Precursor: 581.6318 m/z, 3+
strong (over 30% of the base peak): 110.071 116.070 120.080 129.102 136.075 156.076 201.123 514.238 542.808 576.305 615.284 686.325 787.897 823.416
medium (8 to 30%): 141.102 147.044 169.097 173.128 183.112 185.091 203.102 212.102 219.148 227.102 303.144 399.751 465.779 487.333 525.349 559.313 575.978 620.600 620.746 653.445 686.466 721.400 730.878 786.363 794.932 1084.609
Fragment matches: 487.333 is y4, 686.466 is y6, 1084.609 is y10, 542.808 is y10++, 730.878 is y13++, 787.897 is y14++, 823.416 is y15++, 169.097 is b2, 129.102 is y1-H2O, 141.102 is a2, 120.080 is imm. F
Call: PANDFNPDADAKALRK 0.90
Formula: C75H119N23O25 | Precursor mass error: -0.7 ppm | Share of listed intensity explained: 32% | Neutral mass: 1741.874 Da

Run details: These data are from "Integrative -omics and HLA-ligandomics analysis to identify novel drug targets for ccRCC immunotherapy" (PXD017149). The sample derives from Homo sapiens. Sample details: material: tumor tissue; clinical group: clear cell renal cell carcinoma; extract: HLA class II peptides (Tü39 and L243 immunoprecipitation). The peptides were not produced by a protease digestion step. Instrument: LTQ Orbitrap, HCD.